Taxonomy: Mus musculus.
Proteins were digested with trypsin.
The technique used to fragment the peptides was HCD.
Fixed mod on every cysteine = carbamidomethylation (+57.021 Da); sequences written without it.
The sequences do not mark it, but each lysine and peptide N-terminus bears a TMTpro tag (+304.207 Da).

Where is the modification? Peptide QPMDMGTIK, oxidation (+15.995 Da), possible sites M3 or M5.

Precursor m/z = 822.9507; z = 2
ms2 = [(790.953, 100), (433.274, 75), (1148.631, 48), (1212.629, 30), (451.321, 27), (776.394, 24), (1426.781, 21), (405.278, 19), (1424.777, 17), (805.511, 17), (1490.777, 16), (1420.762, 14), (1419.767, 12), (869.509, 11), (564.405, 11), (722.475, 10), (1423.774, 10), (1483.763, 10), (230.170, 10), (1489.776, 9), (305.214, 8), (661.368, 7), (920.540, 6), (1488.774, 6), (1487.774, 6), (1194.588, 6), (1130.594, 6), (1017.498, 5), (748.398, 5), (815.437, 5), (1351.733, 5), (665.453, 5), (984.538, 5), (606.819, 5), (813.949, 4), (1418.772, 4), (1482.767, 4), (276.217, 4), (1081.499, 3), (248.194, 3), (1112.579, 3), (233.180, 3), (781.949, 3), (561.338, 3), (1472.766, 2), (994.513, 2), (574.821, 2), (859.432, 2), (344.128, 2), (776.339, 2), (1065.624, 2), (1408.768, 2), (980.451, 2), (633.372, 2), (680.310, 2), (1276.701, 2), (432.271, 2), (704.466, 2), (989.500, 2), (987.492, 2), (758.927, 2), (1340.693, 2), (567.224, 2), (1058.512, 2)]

The position is M5, as in QPMDM[Oxidation]GTIK. M5, not M3, is consistent with b3 at 661.368, b4 at 776.394 and y5 at 869.509.

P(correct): 0.99
Explained peaks: 305.21 (intact tag); 344.13 (PMD internal); 405.28 (a1); 433.27 (b1); 451.32 (y1); 564.41 (y2); 574.82 (y8-CH4SO++); 606.82 (y8++); 633.37 (a3); 661.37 (b3); 665.45 (y3); 704.47 (y4-H2O); 722.48 (y4); 748.40 (a4); 776.39 (b4); 790.95 (precursor-CH4SO++); 805.51 (y5-CH4SO); 813.95 (precursor-H2O++); 859.43 (b5-CH4SO); 869.51 (y5); 920.54 (y6-CH4SO); 980.45 (b6); 984.54 (y6); 1017.50 (b7-CH4SO); 1081.50 (b7); 1148.63 (y8-CH4SO); 1194.59 (b8); 1212.63 (y8)